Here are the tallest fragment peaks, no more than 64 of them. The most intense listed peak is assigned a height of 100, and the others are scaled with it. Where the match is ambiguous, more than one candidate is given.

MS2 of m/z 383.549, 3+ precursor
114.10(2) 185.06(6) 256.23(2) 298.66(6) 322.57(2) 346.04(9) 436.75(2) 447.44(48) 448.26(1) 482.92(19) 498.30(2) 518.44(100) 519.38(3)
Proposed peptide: [+42.0106]-AAAPAVKHWR (90%)
Modified residues: acetylation on the N-terminus
Molecular formula: C53H81N17O12
Calculated monoisotopic mass: 1147.6251 Da
Share of listed intensity explained: 96%
Residues the ladder does not order: P4-K7, H8-R10
Fragment assignments: 114.10 [b1+] | 185.06 [b2+] | 256.23 [b3+] | 298.66 [y7+++] | 346.04 [y9+++] | 447.44 [y7++] | 482.92 [y8++] | 498.30 [y3+] | 518.44 [y9++]

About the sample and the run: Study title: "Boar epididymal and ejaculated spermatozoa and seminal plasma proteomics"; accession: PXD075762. Origin (species): Sus scrofa domesticus. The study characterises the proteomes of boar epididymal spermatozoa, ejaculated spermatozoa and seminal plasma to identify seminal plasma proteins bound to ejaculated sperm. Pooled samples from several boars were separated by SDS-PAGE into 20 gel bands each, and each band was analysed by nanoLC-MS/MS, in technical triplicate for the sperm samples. Sample conditions: strain: Pietrain; material: ejaculated spermatozoa; health: mature fertile; fraction: gel band 3; extract: SDS extraction, SDS-PAGE in-gel tryptic digest. The enzyme used for digestion was trypsin. The instrument in this experiment was LTQ Orbitrap Velos; ions were fragmented by CID. Fragments were measured at unit resolution, so match them within 0.5 m/z.